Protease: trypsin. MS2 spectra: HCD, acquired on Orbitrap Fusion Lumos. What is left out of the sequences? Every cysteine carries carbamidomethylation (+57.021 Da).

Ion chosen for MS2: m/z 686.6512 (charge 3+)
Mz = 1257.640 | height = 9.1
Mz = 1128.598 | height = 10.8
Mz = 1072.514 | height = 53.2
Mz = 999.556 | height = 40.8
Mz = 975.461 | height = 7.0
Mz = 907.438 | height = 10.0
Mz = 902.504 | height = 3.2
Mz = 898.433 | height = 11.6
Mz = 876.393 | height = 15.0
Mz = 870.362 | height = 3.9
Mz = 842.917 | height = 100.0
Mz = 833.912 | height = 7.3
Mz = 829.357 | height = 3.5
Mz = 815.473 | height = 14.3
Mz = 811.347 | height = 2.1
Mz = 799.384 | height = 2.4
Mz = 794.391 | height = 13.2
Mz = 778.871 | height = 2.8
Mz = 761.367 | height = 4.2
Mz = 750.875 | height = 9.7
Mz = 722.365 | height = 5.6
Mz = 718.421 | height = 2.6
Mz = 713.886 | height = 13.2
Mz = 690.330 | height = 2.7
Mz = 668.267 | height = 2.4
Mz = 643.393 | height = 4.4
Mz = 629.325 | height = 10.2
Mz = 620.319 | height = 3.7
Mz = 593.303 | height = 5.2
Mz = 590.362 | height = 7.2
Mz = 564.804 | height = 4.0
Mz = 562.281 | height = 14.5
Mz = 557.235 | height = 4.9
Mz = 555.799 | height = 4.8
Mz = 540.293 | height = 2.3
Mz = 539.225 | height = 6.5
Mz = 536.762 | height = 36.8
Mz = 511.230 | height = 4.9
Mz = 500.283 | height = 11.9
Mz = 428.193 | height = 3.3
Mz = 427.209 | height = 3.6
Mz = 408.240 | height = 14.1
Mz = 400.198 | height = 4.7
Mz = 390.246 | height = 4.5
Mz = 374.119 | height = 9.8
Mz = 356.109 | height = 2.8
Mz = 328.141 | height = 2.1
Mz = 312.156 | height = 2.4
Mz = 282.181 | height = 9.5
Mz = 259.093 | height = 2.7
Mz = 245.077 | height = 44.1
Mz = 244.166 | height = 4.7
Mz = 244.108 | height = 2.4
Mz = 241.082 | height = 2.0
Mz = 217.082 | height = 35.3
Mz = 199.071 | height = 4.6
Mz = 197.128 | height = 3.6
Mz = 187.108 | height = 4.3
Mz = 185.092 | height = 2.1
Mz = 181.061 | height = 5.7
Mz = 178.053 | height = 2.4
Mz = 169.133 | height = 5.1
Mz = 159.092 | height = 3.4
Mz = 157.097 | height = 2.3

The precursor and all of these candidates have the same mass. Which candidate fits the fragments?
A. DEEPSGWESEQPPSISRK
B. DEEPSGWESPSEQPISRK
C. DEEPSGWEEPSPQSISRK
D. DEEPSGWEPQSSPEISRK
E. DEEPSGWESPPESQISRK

Final answer: C, DEEPSGWEEPSPQSISRK. Matching b and y ions: 13 for A, 12 for B, 19 for C, 12 for D and 13 for E.

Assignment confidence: near certain
Peak annotations:
390.25: y3
590.36: y5
718.42: y6
815.47: y7
408.24: y7++
902.50: y8
999.56: y9
500.28: y9++
1128.60: y10
564.80: y10++
1257.64: y11
629.33: y11++
722.37: y12++
750.88: y13++
794.39: y14++
842.92: y15++
562.28: y15+++
907.44: y16++
245.08: b2
374.12: b3
555.80: y10-H2O++
620.32: y11-H2O++
833.91: y15-H2O++
898.43: y16-H2O++
356.11: b3-H2O
217.08: a2
157.10: internal-PS-CO
185.09: internal-PS
241.08: internal-EE-H2O
244.11: internal-GW
259.09: internal-EE
428.19: internal-PSGW
557.24: internal-PSGWE
159.09: immonium W